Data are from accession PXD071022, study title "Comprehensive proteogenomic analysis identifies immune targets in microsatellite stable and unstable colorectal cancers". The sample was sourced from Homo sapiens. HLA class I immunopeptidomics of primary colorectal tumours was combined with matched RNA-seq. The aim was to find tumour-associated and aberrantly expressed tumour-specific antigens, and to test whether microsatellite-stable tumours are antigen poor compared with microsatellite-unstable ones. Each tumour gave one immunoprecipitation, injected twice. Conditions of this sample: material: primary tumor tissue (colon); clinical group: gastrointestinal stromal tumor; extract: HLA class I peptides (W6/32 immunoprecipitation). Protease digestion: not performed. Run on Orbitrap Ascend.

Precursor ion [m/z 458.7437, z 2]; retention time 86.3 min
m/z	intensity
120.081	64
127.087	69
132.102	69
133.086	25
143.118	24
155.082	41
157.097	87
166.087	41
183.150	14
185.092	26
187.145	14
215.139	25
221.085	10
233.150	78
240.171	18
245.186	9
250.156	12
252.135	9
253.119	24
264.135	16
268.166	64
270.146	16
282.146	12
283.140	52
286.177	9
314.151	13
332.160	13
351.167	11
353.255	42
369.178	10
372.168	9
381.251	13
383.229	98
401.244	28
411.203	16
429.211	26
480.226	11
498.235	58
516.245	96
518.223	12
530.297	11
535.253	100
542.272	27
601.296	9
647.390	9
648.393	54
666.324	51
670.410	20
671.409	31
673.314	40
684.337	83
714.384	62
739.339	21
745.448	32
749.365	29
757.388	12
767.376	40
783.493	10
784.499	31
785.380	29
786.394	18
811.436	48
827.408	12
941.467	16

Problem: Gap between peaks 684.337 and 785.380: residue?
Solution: Spacing 101.043 -> threonine (T), residue mass 101.048.

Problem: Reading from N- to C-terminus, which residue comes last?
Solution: Leucine or isoleucine (L/I).

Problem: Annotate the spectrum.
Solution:
y1	132.102
y2	233.150
y4	401.244
b2	185.092
b3	282.146
b4	369.178
b5	516.245
b7	684.337
b8	785.380
y2-H2O	215.139
y3-H2O	286.177
y4-H2O	383.229
y5-H2O	530.297
y7-H2O	714.384
y8-H2O	811.436
b3-H2O	264.135
b4-H2O	351.167
b5-H2O	498.235
b7-H2O	666.324
b8-H2O	767.376
a2	157.097
a8	757.388
PAT-H2O internal	252.135
PAT internal	270.146
PSF-H2O internal	314.151
PSF internal	332.160
PPSF internal	429.211
PSFPAT internal	601.296
imm. F	120.081

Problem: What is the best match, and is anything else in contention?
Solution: SPPSFPATL (very strong)

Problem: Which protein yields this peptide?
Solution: Transcription factor 7-like 1 (TCF7L1, Q9HCS4), residues 558 to 566.

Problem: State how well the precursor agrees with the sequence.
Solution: From the calculated m/z, 458.7424, an error of +2.9 ppm follows.